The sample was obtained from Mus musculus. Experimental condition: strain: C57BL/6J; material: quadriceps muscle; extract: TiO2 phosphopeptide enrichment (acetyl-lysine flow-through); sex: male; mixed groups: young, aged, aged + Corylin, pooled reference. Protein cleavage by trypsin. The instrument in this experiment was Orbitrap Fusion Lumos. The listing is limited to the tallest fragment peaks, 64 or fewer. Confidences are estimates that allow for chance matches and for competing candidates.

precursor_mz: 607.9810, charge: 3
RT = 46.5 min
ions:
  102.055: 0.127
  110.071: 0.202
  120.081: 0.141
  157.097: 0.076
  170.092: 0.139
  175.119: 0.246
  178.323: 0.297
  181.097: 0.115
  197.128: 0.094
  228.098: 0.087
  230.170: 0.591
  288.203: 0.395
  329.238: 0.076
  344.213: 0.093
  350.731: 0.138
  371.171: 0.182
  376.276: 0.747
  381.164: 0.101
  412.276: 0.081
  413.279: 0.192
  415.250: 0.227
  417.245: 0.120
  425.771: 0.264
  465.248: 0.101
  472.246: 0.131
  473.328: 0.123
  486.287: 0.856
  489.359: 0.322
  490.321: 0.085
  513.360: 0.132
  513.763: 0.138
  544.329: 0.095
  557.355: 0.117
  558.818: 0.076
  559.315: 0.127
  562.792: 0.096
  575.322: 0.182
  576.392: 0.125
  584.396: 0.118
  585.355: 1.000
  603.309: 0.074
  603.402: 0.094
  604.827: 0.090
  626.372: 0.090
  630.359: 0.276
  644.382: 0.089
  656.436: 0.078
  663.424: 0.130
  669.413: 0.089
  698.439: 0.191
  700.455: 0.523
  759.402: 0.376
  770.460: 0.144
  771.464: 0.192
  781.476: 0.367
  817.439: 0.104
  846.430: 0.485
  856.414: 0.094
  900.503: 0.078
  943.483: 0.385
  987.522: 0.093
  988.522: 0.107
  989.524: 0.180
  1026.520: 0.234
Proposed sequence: (+229.16)-NAAVLT(+79.97)PSENVEIR [0.99]
Modifications: a TMT 6/10/11-plex tag on the N-terminus and phosphorylation on T6 | Elemental formula: C72[13C]4H130N20[15N]O28P | Theoretical neutral mass: 1820.9236 Da | Precursor mass error: -1.4 ppm | Intensity explained: 49% | Backbone bonds with an ion: 12 of 13 | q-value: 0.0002 | Protein match: Obscurin (Obscn, A2AAJ9) | Location: 2456-2469 | Species: Mus musculus
Fragment annotation:
E immonium 102.055
y1 175.119
cleaved tag 230.170
y2 288.203
b1 344.213
b2 415.250
y3 417.245
y8(2+) 472.246
b3 486.287
y9-98(2+) 513.763
precursor-98(3+) 575.322
b4 585.355
y5 630.359
b5 698.439
y6 759.402
b6-98 781.476
y7 846.430
y8 943.483
y9-98 1026.520